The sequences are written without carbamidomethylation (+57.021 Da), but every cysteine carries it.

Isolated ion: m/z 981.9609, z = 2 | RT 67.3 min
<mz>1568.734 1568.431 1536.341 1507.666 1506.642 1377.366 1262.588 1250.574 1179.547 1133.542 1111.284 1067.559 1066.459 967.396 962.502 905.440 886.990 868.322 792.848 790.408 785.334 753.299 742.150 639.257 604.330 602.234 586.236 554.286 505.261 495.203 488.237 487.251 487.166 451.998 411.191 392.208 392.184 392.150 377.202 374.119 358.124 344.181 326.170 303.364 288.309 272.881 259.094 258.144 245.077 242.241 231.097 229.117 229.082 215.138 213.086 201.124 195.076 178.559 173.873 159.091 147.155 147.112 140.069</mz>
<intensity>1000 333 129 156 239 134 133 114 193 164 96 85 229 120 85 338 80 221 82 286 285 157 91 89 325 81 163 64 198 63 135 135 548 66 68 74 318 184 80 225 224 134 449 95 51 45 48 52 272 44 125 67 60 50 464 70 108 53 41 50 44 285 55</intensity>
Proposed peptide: ETILDEEDIDWVQTEK
Confidence: 99%
Could also be: n/a
Chemical formula: C85H131N19O34; Theoretical neutral mass: 1961.9106 Da; Explained intensity: 40%; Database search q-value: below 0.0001; Order not fixed by the main ion series: E1-T2, L4-E6, D8-I9, T14-E15
Explained peaks: y1+ = 147.112; y3+ = 377.202; y4+ = 505.261; y5+ = 604.330; y6+ = 790.408; y7+ = 905.440; y9+ = 1133.542; y10+ = 1262.588; b2+ = 231.097; b3+ = 344.181; y2-H2O+ = 258.144; y4-H2O+ = 487.251; y4-NH3+ = 488.237; b2-H2O+ = 213.086; b3-H2O+ = 326.170; b5-H2O+ = 554.286; internal LD-CO = 201.124; internal TI = 215.138; internal LD = 229.117; internal DE = 245.077; internal EE = 259.094; internal DEE = 374.119; immonium W = 159.091

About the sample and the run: The sample is from Schistosoma mansoni. Sample conditions: material: esophageal fragment of adult worm; time: adult, 45 days after mouse infection. The digestion used trypsin. The peptides were measured on Q Exactive HF.